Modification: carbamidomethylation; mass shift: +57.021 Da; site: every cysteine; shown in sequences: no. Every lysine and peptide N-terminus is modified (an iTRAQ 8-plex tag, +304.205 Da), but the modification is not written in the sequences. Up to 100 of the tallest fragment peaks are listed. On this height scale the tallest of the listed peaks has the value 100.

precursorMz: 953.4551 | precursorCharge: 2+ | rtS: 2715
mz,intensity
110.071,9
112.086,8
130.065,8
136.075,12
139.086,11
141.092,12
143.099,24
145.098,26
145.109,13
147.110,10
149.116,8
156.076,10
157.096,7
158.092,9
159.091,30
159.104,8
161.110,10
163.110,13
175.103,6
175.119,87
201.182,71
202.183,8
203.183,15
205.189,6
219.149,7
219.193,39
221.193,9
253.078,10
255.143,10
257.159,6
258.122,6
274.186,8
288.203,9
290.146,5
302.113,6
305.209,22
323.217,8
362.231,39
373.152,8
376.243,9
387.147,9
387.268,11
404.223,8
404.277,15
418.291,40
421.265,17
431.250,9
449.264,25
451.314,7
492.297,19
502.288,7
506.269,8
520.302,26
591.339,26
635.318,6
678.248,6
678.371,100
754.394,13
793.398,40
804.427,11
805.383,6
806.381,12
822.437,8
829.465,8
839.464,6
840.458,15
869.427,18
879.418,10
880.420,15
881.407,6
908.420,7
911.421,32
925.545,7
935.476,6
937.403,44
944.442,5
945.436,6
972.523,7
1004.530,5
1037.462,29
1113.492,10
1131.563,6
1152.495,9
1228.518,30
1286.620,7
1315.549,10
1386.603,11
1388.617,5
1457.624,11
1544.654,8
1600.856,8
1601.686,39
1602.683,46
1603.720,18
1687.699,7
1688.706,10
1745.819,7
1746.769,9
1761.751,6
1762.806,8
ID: GSAAYDEDDWAFVR
Probability correct: 0.99
Formula: C78[13C]7H120N21[15N]O28; Monoisotopic mass: 1904.8848 Da; Backbone bonds with an ion: 12 of 13; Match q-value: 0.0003; Species: Penaeus vannamei; Residues the ladder does not order: A11-F12
Peak labels: immonium R-NH3 (112.09), immonium Y (136.08), y1-NH3 (158.09), immonium W (159.09), y1 (175.12), y2-NH3 (257.16), int WA (258.12), y2 (274.19), int DW (302.11), intact tag (305.21), b1 (362.23), int DWA (373.15), y3-NH3 (404.22), a2 (421.27), b2-H2O (431.25), b2 (449.26), y4 (492.30), b3-H2O (502.29), b3 (520.30), b4 (591.34), y5 (678.37), b5 (754.39), y6 (793.40), b6 (869.43), y7 (908.42), prec-H2O(2+) (944.44), y8 (1037.46), b8 (1113.49), y9 (1152.50), b9 (1228.52), y10 (1315.55), y11 (1386.60), y12 (1457.62), y13 (1544.65)

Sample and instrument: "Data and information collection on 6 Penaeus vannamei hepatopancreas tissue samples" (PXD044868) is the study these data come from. Source organism: Penaeus vannamei. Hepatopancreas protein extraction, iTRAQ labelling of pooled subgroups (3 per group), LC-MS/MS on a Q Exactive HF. enzyme=trypsin. Instrument for these spectra: Q Exactive HF.